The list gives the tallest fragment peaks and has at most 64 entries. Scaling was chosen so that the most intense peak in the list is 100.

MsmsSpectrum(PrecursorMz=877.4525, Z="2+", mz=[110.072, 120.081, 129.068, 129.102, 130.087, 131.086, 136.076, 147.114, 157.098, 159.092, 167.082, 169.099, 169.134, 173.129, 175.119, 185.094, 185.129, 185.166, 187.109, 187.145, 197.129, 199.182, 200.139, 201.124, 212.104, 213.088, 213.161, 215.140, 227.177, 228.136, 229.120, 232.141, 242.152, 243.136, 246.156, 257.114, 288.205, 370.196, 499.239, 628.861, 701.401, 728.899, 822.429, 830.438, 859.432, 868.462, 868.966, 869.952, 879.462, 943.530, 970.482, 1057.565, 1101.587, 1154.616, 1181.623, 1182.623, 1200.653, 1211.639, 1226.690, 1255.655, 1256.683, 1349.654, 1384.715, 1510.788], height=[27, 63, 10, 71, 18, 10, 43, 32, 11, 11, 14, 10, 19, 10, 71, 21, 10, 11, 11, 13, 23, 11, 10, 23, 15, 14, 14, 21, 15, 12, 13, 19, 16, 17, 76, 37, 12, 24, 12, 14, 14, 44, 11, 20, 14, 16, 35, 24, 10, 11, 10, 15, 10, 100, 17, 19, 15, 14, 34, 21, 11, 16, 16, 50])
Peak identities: {"y1": 175.119, "y7": 701.401, "y8": 830.438, "y9": 943.530, "y10": 1057.565, "y11": 1154.616, "y12": 1255.655, "y13": 1384.715, "b2": 257.114, "b3": 370.196, "b4": 499.239, "a2": 229.120, "p-H2O^2": 868.462}
Peptide candidates:
#1 (+42.01)-VDIETPNLEGTLTGPR 85%
Modified residues: acetylation on the N-terminus
Molecular formula: C75H124N20O28
Explained intensity: 26%
Bond coverage: 9 of 15
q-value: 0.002
Source protein: Neuroblast differentiation-associated protein AHNAK (AHNAK, Q09666)
Location: 541-556
Taxon: Homo sapiens
Observed mass: 1752.890 Da
Residues the ladder does not order: V1-D2, G10-P15

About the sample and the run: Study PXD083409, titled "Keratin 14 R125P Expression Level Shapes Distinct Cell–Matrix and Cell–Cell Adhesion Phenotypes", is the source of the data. Organism: Homo sapiens. Sample details: material: integrin adhesion complexes from keratinocytes; time: 72 h culture; extract: DTBP-crosslinked integrin adhesion complex isolation, in-gel trypsin digestion. The proteins underwent trypsin digestion. MS used: Q Exactive HF.